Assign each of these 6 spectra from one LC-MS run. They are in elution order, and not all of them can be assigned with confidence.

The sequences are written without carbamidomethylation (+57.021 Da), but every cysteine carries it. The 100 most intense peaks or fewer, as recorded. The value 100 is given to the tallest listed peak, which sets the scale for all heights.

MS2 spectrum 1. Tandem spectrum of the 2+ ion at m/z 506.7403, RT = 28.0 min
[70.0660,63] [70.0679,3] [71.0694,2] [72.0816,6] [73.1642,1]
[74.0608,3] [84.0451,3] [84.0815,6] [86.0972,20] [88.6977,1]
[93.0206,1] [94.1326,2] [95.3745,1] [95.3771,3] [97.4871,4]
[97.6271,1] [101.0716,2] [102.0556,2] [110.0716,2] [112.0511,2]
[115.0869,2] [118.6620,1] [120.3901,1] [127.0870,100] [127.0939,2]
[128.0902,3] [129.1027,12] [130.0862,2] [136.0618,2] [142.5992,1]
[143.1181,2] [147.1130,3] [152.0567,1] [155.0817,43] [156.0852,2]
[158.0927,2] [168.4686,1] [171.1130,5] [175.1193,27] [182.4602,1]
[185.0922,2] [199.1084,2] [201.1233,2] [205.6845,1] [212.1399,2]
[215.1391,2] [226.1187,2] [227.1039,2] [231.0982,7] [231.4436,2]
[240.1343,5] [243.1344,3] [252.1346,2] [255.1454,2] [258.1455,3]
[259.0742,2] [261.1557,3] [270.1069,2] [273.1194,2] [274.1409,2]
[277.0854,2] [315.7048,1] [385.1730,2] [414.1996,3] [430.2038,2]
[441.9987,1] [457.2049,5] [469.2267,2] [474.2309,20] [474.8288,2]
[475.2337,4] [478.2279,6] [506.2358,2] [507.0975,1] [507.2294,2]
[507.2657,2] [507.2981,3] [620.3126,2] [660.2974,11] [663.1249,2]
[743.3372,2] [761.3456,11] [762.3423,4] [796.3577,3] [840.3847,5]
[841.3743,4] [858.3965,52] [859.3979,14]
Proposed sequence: no reliable match

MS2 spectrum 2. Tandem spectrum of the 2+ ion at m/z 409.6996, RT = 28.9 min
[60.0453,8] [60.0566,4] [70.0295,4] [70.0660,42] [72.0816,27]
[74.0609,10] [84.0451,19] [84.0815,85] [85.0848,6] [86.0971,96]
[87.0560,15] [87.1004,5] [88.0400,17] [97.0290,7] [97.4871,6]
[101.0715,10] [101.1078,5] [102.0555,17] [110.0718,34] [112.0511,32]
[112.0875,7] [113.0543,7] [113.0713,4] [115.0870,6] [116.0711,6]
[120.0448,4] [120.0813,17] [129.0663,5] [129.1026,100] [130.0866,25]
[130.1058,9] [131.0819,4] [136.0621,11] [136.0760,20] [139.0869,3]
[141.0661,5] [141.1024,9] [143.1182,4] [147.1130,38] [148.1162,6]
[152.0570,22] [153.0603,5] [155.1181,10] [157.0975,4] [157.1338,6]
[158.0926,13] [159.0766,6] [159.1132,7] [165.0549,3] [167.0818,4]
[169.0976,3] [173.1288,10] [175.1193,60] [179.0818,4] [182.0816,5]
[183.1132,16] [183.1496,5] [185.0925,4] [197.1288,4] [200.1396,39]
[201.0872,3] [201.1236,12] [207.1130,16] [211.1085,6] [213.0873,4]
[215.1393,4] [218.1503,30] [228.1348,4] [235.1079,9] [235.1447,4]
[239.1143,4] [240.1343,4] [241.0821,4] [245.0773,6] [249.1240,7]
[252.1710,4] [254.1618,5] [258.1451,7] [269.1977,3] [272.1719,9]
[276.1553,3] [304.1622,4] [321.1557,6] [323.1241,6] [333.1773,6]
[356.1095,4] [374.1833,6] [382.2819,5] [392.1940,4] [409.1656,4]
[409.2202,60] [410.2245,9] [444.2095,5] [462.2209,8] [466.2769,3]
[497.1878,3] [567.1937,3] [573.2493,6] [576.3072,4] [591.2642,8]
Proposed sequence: not identified

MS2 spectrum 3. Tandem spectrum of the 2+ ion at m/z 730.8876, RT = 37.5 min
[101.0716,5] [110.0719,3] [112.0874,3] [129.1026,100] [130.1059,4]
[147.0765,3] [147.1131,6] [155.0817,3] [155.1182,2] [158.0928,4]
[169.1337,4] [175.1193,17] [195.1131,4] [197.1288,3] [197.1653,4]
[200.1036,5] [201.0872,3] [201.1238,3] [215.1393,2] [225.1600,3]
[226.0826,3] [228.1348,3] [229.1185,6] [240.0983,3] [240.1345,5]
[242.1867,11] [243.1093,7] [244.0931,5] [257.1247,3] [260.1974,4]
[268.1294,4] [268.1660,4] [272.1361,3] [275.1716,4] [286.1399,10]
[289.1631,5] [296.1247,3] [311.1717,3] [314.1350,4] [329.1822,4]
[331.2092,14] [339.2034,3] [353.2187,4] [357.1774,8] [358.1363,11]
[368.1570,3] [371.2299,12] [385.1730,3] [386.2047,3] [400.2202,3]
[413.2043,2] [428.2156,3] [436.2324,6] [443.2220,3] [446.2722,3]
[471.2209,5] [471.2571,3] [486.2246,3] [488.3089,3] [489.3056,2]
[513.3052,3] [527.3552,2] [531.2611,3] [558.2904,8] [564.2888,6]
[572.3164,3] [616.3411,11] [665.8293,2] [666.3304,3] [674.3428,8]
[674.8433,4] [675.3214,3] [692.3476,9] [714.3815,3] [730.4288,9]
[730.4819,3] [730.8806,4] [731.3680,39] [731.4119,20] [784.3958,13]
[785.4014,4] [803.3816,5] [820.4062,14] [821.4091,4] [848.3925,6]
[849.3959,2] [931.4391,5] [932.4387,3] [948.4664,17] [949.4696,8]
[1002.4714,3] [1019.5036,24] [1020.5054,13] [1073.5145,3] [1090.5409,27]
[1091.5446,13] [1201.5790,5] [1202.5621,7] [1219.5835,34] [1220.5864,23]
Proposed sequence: LKEAAQQQQFNR (0.99)
Peak labels:
m/z 1219.58: y10
m/z 1090.54: y9
m/z 1019.50: y8
m/z 1220.59: y10 isotope
m/z 175.12: y1
m/z 948.47: y7
m/z 820.41: y6
m/z 1020.51: y8 isotope
m/z 1091.54: y9 isotope
m/z 371.23: b3
m/z 242.19: b2
m/z 692.35: y5
m/z 949.47: y7 isotope
m/z 674.34: y11++
m/z 1202.56: y10-NH3
m/z 436.23: y3
m/z 564.29: y4
m/z 931.44: y7-NH3
m/z 101.07: imm Q
m/z 1201.58: y10-H2O
m/z 803.38: y6-NH3
m/z 289.16: y2
m/z 730.88: precursor++
m/z 821.41: y6 isotope
m/z 353.22: b3-H2O
m/z 674.84: y11++ isotope
m/z 158.09: y1-NH3
m/z 329.18: int. KEA
m/z 225.16: b2-NH3
m/z 932.44: y7-NH3 isotope
m/z 272.14: y2-NH3
m/z 1073.51: y9-NH3
m/z 666.33: y11-NH3++ isotope
m/z 1002.47: y8-NH3
m/z 675.32: y5-NH3
m/z 400.22: int. KEAA
m/z 513.31: b5
m/z 112.09: imm R-NH3
m/z 311.17: int. KEA-H2O
m/z 665.83: y11-NH3++

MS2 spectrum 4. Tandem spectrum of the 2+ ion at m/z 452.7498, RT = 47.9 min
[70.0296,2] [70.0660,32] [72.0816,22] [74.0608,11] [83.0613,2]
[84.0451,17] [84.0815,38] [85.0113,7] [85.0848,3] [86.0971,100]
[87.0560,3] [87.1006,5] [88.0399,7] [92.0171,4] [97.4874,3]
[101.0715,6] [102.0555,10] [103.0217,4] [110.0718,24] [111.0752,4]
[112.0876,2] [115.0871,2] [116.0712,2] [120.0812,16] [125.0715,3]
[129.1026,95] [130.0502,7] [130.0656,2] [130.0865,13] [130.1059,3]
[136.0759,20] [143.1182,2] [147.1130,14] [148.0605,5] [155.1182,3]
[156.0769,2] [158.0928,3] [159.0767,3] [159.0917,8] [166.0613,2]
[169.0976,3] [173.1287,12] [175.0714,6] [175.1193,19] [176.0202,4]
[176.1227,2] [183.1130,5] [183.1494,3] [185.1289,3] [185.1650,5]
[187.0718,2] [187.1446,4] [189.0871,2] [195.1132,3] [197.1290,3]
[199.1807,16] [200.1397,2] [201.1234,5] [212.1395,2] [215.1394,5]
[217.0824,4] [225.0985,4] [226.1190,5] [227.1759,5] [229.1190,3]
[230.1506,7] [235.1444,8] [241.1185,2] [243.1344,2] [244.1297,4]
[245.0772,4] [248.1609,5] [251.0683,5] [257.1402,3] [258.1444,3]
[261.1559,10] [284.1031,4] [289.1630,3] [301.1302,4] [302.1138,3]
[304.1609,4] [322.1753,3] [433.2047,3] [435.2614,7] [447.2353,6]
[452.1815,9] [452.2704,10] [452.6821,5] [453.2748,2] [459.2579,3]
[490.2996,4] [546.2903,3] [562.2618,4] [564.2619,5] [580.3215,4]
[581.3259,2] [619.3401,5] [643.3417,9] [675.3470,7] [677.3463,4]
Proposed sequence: TKIDWNK (0.75)
Peak labels:
m/z 86.10: imm L/I
m/z 129.10: y1-H2O
m/z 84.08: imm K-NH3
m/z 147.11: y1
m/z 130.09: y1-NH3
m/z 74.06: a1
m/z 261.16: y2
m/z 159.09: imm W
m/z 88.04: imm D
m/z 230.15: b2
m/z 675.35: y5
m/z 447.24: y3
m/z 87.10: imm L/I isotope
m/z 562.26: y4
m/z 244.13: y2-NH3
m/z 87.06: imm N
m/z 85.08: imm K-NH3 isotope
m/z 212.14: b2-H2O

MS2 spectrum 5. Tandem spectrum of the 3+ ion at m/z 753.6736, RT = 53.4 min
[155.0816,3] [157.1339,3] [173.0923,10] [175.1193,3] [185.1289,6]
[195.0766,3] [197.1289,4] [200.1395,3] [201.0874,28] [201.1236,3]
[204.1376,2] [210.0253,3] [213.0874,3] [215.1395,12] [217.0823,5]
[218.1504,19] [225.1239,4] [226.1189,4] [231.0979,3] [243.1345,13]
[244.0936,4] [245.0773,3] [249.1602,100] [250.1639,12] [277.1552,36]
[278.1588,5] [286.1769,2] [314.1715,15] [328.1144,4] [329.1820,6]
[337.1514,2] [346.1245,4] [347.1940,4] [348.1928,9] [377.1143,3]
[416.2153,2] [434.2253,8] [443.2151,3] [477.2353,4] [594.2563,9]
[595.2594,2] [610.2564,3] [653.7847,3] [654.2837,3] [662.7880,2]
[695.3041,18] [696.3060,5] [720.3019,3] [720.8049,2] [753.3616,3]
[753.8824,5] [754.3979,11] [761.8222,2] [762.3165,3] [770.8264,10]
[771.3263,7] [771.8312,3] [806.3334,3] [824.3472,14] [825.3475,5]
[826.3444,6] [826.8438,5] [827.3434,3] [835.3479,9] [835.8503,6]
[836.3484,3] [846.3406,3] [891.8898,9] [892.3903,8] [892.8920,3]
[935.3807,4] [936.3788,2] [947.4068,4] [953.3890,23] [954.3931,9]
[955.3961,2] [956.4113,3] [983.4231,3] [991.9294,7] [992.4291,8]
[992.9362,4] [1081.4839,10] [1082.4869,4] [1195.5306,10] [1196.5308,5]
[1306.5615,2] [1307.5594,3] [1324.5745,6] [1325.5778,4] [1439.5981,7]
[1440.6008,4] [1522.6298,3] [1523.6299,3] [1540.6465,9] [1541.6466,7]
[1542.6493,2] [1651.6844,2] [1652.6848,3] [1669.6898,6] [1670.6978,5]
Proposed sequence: unidentified

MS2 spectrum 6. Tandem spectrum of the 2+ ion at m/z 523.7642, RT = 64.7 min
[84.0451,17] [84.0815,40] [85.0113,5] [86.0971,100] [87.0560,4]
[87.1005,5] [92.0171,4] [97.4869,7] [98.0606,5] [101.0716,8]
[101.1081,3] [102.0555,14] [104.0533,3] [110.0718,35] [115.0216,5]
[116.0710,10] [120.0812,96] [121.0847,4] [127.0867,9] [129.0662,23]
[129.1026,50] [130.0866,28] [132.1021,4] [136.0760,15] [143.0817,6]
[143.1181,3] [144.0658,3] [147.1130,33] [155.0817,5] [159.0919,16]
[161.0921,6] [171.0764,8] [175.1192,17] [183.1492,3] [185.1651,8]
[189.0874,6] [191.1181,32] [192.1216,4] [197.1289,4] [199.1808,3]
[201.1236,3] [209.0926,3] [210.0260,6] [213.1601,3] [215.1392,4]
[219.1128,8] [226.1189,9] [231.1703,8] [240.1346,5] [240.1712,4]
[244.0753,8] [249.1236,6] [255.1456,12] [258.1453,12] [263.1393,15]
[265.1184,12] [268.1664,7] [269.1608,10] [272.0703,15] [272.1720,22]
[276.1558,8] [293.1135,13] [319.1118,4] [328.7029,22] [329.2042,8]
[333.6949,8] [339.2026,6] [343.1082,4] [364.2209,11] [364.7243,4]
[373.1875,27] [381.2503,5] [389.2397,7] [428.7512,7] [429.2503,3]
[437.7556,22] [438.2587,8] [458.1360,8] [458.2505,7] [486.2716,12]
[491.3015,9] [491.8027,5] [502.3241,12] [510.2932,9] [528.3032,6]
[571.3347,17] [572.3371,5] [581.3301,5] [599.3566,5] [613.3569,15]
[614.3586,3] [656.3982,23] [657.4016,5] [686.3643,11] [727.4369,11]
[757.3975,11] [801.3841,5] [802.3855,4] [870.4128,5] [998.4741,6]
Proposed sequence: no confident match

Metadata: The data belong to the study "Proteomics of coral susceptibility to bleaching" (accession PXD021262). Sample details: organism: Montipora capitata; material: coral tissue and skeletal matrix. enzyme=trypsin. Which instrument and fragmentation? Q Exactive and HCD.